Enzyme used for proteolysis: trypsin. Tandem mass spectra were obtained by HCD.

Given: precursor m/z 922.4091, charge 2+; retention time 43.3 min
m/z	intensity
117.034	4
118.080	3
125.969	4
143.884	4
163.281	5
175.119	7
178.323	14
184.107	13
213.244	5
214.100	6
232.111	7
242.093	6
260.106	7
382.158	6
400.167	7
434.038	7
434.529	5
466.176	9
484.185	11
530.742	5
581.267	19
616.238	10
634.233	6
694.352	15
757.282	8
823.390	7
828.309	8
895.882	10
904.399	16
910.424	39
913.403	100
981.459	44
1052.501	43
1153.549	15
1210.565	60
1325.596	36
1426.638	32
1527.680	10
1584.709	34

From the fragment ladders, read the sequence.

Precursor at m/z 922.4091 and 2+, hence neutral mass 1842.804 Da.

Series: y; read from: C-terminus; start: water plus a proton (19.018):
y1 175.119: +156.101 = R
y ion 581.267: +406.148 = a stretch of undetermined residues
y ion 694.352: +113.085 = L/I
y ion 823.390: +129.038 = E
y ion 910.424: +87.034 = S
y ion 981.459: +71.035 = A
y ion 1052.501: +71.042 = A
y ion 1153.549: +101.048 = T
y ion 1210.565: +57.016 = G
y ion 1325.596: +115.031 = D
y ion 1527.680: +202.084 = perhaps A + M, or T + T (order unknown)
y ion 1584.709: +57.029 = G
MH+ - last y ion: 259.10 = perhaps M + Q (order unknown)

Combined: <gap 259.10>G<gap 202.084>DGTAASEL<gap 406.148>R. These steps give only the mass of each gap. Leu and Ile weigh the same, so both are written L.

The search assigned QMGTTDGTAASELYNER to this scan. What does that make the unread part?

- QM: calculated 259.099, observed 259.10
- TT: calculated 202.095, observed 202.084
- YNE: calculated 406.149, observed 406.148
Calculated mass 1842.805 Da; observed 1842.804 Da.

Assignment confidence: almost certain, 99%
Ions assigned: y1 (175.119), y4 (581.267), y5 (694.352), y6 (823.390), y7 (910.424), y8 (981.459), y9 (1052.501), y10 (1153.549), y11 (1210.565), y12 (1325.596), y14 (1527.680), y15 (1584.709), b2 (260.106), b2-H2O (242.093), b4-H2O (400.167), b6-H2O (616.238), a2 (232.111), precursor-H2O++ (913.403)